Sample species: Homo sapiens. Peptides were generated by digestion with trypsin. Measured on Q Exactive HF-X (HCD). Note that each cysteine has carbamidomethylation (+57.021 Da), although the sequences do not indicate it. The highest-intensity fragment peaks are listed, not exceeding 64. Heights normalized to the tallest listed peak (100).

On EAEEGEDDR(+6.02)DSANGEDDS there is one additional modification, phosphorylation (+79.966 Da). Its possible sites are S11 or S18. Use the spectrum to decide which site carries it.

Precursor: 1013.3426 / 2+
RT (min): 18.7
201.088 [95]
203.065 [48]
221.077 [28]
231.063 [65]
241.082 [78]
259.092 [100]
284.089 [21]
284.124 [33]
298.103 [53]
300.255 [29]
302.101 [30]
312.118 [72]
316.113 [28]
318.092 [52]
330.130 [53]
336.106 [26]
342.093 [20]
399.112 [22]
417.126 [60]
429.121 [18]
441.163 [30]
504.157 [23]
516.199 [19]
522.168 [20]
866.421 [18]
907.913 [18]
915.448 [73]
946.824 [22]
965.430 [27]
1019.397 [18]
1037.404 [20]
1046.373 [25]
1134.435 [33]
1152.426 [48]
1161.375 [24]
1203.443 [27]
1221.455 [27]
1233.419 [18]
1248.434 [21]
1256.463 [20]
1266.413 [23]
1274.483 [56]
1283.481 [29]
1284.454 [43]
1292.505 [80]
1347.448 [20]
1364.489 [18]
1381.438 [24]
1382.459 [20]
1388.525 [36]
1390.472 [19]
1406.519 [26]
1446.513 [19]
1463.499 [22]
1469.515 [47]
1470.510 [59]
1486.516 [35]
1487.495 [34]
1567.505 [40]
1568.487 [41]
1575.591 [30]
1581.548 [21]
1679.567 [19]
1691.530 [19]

EAEEGEDDR(+6.02)DS(+79.97)ANGEDDS, modified at S11. Placement on S11 fits y2+ at 221.077, y3+ at 336.106 and y5+ at 522.168; placement on S18 does not.

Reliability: 0.99
Peak assignments: b2+ at 201.088; y2-H2O+ at 203.065; y2+ at 221.077; int. DD at 231.063; int. EE-H2O at 241.082; int. EE at 259.092; int. EEG-H2O at 298.103; b3-H2O+ at 312.118; int. EEG at 316.113; y3-H2O+ at 318.092; b3+ at 330.130; y3+ at 336.106; int. GEDD at 417.126; b4-H2O+ at 441.163; y5-H2O+ at 504.157; b5+ at 516.199; y5+ at 522.168; b9-H2O+ at 1019.397; b9+ at 1037.404; b10-H2O+ at 1134.435; b10+ at 1152.426; b11-H3PO4+ at 1221.455; y11-H2O+ at 1248.434; y11+ at 1266.413; y12-H3PO4+ at 1283.481; b12-H3PO4+ at 1292.505; y12+ at 1381.438; b12+ at 1390.472; b13-H3PO4+ at 1406.519; y14-H3PO4+ at 1469.515; y14-H3PO4+ isotope at 1470.510; b13-H2O+ at 1486.516; b13-NH3+ at 1487.495; y14+ at 1567.505